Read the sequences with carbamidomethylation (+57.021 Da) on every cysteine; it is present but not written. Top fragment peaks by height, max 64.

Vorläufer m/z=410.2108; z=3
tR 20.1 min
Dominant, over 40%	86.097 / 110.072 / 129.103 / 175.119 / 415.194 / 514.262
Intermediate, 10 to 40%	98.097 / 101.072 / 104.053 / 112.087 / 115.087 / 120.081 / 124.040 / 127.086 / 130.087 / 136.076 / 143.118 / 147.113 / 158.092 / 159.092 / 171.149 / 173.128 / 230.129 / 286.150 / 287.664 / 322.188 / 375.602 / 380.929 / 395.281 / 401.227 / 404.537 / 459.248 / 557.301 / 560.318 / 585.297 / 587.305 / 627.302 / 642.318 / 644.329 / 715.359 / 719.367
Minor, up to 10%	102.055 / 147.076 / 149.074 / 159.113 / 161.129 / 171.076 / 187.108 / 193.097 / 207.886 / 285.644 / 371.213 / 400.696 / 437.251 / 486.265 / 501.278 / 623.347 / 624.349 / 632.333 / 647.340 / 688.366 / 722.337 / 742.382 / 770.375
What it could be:
1. REEVAGQHFR [99%]
Mods: none | Precursor mass error: -0.2 ppm | Share of listed intensity explained: 49% | Bond coverage: 8 of 9 | Measured neutral mass: 1227.611 Da
Matched peaks:
imm(Q): 101.072
imm(E): 102.055
imm(H): 110.072
imm(R-NH3): 112.087
imm(F): 120.081
y1-NH3: 158.092
y1: 175.119
y3²⁺: 230.129
y4-NH3²⁺: 285.644
b2: 286.150
y2: 322.188
parent-NH3³⁺: 404.537
b3: 415.194
y3: 459.248
a4: 486.265
b4: 514.262
a5: 557.301
b5: 585.297
y4: 587.305
y5-NH3: 627.302
b6: 642.318
y5: 644.329
y6: 715.359
a7: 742.382
b7: 770.375

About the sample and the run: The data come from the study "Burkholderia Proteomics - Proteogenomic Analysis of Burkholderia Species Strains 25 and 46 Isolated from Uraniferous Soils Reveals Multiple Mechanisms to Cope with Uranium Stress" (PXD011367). Sample organism: Burkholderia sp. H5.7(2011). Sample conditions: strain: SRS-46; genome: SAMN08567954; material: cells; treatment: untreated (no uranium); dose: 0 µM uranium; time: 1 day; medium: 4 M medium with 0.04% yeast extract. The peptides result from digestion with trypsin. Instrument = Q Exactive.